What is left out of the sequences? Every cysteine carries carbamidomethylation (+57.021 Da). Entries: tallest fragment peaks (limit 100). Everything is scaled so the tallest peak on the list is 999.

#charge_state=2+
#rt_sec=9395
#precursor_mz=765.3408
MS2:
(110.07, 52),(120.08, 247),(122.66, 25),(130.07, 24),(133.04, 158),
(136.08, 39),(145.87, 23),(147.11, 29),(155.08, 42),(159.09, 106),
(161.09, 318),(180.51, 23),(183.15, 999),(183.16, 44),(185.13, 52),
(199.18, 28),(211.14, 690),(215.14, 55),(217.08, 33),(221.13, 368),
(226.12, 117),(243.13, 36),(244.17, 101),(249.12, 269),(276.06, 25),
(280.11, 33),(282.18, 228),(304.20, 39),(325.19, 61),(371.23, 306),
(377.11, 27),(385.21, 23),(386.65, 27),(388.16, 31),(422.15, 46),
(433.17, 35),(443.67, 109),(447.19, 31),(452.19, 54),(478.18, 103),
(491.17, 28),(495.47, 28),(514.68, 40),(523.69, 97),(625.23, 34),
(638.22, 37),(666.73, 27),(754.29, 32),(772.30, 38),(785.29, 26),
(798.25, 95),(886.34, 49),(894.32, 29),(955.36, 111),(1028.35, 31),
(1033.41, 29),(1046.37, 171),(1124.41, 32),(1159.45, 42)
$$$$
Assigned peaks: y2 +AA at 161.09 | y4 +PI at 371.23 | b2 +TF at 249.12 | b5 +TDC at 625.23 | b6 +F at 772.30 | b7 +N at 886.34 | b8 +C at 1046.37 | b9 +L at 1159.45 | b4-H2O at 447.19 | b6-H2O at 754.29 | b8-H2O at 1028.35 | a2 at 221.13 | int. PIA at 282.18 | int. TDC at 377.11 | int. NCL at 388.16 | int. CFN at 422.15 | immonium F at 120.08 | immonium C(cam) at 133.04
Candidate peptides:
#1 TFTDCFNCLPIAA (near certain, 99%)
PTMs: only the fixed ones | Elemental formula: C67H100N16O21S2 | Theoretical neutral mass: 1528.6690 Da | Precursor mass error: -1.3 ppm | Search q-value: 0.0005 | Specificity: one end was not made by the enzyme | Residues whose order the peaks leave open: T1-F2, T3-C5, P10-I11

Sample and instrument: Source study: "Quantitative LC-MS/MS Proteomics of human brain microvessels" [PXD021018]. The sample derives from Homo sapiens. Digest: trypsin. Tandem mass spectra were obtained on Q Exactive HF by means of HCD fragmentation.